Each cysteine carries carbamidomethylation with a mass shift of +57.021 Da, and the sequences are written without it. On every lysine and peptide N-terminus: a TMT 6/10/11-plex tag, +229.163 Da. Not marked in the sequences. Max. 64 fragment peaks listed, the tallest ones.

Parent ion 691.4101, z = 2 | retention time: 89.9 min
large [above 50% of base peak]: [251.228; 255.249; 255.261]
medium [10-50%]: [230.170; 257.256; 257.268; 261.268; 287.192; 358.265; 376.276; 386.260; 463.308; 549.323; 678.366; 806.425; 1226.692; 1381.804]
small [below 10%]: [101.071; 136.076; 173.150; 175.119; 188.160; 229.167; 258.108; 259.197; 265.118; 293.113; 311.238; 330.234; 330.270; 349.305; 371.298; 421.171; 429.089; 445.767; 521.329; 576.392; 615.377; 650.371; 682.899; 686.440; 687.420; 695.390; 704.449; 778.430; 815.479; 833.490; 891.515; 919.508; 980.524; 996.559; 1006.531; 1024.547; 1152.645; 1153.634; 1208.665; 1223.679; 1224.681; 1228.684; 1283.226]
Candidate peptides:
1. GVYEQLSK (0.99)
Modifications: only the fixed ones | Calculated monoisotopic mass: 1380.8019 Da | Error: +2.7 ppm | Matched intensity: 40% | Bond coverage: 7 of 7 | Measured neutral mass: 1380.806 Da
Matched peaks:
101.071 → imm Q
136.076 → imm Y
230.170 → whole tag
259.197 → a1
287.192 → b1
358.265 → a2
376.276 → y1
386.260 → b2
421.171 → internal YEQ
463.308 → y2
521.329 → a3
549.323 → b3
576.392 → y3
650.371 → a4
678.366 → b4
682.899 → parent-NH3²⁺
686.440 → y4-H2O
687.420 → y4-NH3
704.449 → y4
778.430 → a5
806.425 → b5
815.479 → y5-H2O
833.490 → y5
891.515 → a6
919.508 → b6
996.559 → y6
1006.531 → b7
1381.804 → parent

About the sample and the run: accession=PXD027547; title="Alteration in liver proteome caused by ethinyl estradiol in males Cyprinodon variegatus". In terms of species, the sample is from Cyprinodon variegatus. Digestion was done with trypsin. The peptides were measured on LTQ Orbitrap Elite.